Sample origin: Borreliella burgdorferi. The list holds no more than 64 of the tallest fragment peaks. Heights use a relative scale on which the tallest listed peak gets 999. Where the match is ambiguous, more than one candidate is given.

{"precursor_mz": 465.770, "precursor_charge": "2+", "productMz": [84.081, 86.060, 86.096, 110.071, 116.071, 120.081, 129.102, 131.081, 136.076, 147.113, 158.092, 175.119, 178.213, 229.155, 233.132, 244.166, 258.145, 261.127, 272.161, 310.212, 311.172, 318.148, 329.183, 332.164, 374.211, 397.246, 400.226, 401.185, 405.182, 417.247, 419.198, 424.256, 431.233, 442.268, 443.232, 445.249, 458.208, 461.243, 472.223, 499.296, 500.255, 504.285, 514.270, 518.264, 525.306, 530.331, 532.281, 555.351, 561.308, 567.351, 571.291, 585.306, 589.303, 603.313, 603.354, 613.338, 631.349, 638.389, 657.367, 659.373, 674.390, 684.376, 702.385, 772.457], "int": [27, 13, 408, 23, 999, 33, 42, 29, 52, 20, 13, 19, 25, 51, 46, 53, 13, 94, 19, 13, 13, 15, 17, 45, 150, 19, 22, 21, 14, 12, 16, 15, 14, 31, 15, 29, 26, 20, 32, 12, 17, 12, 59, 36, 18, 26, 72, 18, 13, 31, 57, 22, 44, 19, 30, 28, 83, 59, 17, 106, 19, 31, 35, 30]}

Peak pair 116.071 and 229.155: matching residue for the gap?
The observed gap, 113.084, agrees with the residue mass of leucine or isoleucine (L/I), 113.084.

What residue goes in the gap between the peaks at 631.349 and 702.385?
Delta = 71.036; match: alanine (A) (residue mass 71.037).

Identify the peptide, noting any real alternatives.
M[+15.9949]LLSAVALP (near certain)

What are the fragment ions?
m/z 86.096: imm L/I
m/z 116.071: y1
m/z 229.155: y2
m/z 233.132: a2
m/z 258.145: SAV internal
m/z 261.127: b2
m/z 272.161: LSA internal
m/z 310.212: b3-CH4SO
m/z 329.183: SAVA internal
m/z 374.211: b3
m/z 397.246: b4-CH4SO
m/z 443.232: b4-H2O
m/z 461.243: b4
m/z 504.285: a5
m/z 514.270: b5-H2O
m/z 532.281: b5
m/z 567.351: b6-CH4SO
m/z 603.354: a6
m/z 613.338: b6-H2O
m/z 631.349: b6
m/z 638.389: b7-CH4SO
m/z 674.390: a7
m/z 684.376: b7-H2O
m/z 702.385: b7

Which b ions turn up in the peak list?
b2, b3, b4, b5, b6 and b7.